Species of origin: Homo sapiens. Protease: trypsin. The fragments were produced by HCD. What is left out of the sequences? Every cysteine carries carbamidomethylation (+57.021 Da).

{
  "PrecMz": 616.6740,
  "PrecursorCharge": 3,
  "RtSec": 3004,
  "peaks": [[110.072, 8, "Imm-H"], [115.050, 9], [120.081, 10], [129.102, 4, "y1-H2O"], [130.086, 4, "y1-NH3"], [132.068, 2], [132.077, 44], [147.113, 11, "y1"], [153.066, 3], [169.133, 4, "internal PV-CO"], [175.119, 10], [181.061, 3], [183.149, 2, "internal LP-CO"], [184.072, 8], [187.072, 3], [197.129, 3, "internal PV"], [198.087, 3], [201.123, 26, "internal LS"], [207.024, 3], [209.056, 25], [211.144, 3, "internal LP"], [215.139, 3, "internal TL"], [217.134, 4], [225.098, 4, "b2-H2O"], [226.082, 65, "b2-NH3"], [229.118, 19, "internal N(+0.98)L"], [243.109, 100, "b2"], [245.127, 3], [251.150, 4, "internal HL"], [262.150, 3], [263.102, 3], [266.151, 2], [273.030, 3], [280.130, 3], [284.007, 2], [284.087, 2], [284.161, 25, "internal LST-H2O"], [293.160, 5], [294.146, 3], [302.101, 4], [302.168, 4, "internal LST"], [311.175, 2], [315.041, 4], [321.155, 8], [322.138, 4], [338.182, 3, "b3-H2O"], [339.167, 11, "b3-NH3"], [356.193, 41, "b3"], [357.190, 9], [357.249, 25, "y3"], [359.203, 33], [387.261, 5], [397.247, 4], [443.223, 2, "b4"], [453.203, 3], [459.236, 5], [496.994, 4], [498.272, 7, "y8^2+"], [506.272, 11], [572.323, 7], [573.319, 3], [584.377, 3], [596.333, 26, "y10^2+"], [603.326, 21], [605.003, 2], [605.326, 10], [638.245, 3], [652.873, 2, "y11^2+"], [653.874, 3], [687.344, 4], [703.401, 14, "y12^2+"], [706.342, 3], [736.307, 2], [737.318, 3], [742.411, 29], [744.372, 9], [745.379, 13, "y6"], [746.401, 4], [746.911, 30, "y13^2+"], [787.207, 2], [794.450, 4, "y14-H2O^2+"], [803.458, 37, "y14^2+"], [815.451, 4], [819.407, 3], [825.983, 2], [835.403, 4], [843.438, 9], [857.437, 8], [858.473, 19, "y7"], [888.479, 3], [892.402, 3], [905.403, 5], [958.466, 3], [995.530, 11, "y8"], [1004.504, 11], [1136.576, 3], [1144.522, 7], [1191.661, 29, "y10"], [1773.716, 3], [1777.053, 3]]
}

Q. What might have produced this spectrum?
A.
- NQLSTLPVHLCN(+0.98)LPLK [99%]

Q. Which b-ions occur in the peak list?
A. b2, b3 and b4.